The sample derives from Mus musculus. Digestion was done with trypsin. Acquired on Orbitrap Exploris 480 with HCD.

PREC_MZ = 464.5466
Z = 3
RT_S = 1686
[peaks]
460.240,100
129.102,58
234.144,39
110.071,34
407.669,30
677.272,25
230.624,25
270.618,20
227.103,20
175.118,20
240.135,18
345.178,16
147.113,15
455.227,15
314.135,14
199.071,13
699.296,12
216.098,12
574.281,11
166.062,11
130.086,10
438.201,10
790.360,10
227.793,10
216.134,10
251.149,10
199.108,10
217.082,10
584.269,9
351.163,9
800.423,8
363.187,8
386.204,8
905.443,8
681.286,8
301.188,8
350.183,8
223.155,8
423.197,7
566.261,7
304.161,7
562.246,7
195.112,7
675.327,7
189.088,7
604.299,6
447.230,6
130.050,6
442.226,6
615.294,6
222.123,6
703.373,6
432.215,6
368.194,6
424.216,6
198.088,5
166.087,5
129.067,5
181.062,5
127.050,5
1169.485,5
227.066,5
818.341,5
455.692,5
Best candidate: EKQSEDTNPESK - firm, 99%
Elemental formula: C55H90N16O26 | Error: -2.3 ppm | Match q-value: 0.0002 | Protein's organism: Mus musculus | Precursor neutral mass: 1390.618 Da
Assignments:
* 129.102 = y1-H2O
* 130.086 = y1-NH3
* 147.113 = y1
* 189.088 = internal SE-CO
* 198.088 = internal QS-H2O
* 199.071 = internal SE-H2O
* 199.108 = internal PE-CO
* 216.098 = internal QS
* 216.134 = y2-H2O
* 217.082 = internal SE
* 227.103 = internal PE
* 230.624 = y4++
* 234.144 = y2
* 240.135 = b2-H2O
* 314.135 = internal PES
* 345.178 = y3-H2O
* 363.187 = y3
* 368.194 = b3-H2O
* 386.204 = b3
* 442.226 = y4-H2O
* 455.227 = b4-H2O
* 460.240 = y4
* 574.281 = y5
* 584.269 = b5-H2O
* 675.327 = y6
* 699.296 = b6-H2O
* 790.360 = y7